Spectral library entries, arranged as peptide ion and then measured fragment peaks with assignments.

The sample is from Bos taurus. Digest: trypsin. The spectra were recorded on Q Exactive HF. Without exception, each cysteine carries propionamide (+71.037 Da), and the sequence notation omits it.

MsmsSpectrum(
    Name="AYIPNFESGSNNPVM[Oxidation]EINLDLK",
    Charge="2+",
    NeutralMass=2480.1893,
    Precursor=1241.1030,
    peak_list={178.152: 15, 186.076: 32, 204.086: 78, 207.113: (46, "a2"), 211.753: 14, 212.103: (74, "PN internal"), 235.108: (100, "b2"), 260.197: (55, "y2"), 274.090: 15, 303.569: 33, 318.597: 15, 359.171: (43, "PNF internal"), 366.139: 39, 375.223: (59, "y3"), 456.248: 15, 488.214: (37, "PNFE internal"), 488.305: (27, "y4"), 538.013: 14, 575.247: 19, 602.348: (71, "y5"), 715.433: (27, "y6"), 844.481: (27, "y7"), 947.388: 34, 991.507: (24, "y8"), 1035.505: (25, "y19-64^2"), 1059.493: 21, 1067.502: (46, "y19^2"), 1115.471: 15, 1123.623: (38, "y10-64"), 1124.603: 16, 1187.625: (62, "y10"), 1237.639: 22, 1301.656: (25, "y11"), 1415.710: (20, "y12"), 1559.756: (19, "y14"), 1561.774: 21, 1606.548: 16, 1646.796: (39, "y15"), 1647.772: 25, 1775.842: (26, "y16"), 1875.860: 20, 2133.998: (25, "y19"), 2136.018: 19}
)
Probability correct: 0.99

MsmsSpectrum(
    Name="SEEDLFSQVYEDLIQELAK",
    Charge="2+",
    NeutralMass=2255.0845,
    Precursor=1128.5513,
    peak_list={201.266: 12, 212.959: 26, 212.980: 20, 217.082: (33, "b2"), 218.149: (10, "y2"), 236.256: 11, 242.148: (11, "IQ internal"), 245.075: (12, "ED internal"), 285.147: 12, 331.233: (16, "y3"), 339.202: 10, 346.122: (16, "b3"), 358.160: (10, "EDL internal"), 363.163: 12, 376.187: (11, "DLF internal"), 443.139: (21, "b4-18"), 460.276: (19, "y4"), 461.150: (49, "b4"), 521.783: 11, 546.243: (16, "a5"), 556.223: (23, "b5-18"), 574.239: (30, "b5"), 575.232: 18, 588.335: (29, "y5"), 658.239: 12, 701.417: (25, "y6"), 703.291: (14, "b6-18"), 721.298: (19, "b6"), 722.313: 13, 814.502: (18, "y7"), 929.529: (21, "y8"), 1035.470: (14, "b9"), 1058.559: 27, 1221.632: (100, "y10"), 1320.704: (50, "y11"), 1535.791: (66, "y13"), 1615.093: 14, 1682.892: 22, 1683.845: 37, 1986.646: 12, 2282.510: 13}
)
Probability correct: 0.99

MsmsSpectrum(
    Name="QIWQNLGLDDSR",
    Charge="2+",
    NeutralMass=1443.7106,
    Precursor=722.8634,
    peak_list={104.017: 20, 104.187: 16, 120.081: 40, 129.065: 21, 129.102: 24, 136.076: 27, 147.112: 26, 158.093: (21, "y1-17"), 159.091: (85, "imm W"), 175.118: (82, "y1"), 196.144: 28, 197.129: 41, 201.126: 15, 212.958: 30, 212.977: 24, 214.155: (100, "a2"), 224.139: (31, "b2-18"), 235.108: 20, 242.150: (41, "b2"), 256.235: 17, 262.150: (93, "y2"), 263.102: 39, 263.157: 16, 289.250: 16, 295.152: 17, 303.561: 27, 304.751: 16, 315.144: (35, "WQ internal"), 377.179: (23, "y3"), 411.203: (25, "b3-17"), 492.206: (17, "y4"), 576.286: 26, 618.385: 20, 662.309: (63, "y6"), 689.373: 21, 706.397: 70, 713.854: (60, "prec-18^2"), 739.351: 38, 775.400: (37, "y7"), 807.392: 18, 852.434: 32, 872.411: (18, "y8-17"), 889.437: (62, "y8"), 895.711: 17, 937.895: 20, 1000.472: (26, "y9-17"), 1017.478: 26, 1068.497: 25, 1203.575: (54, "y10")}
)
Probability correct: 0.99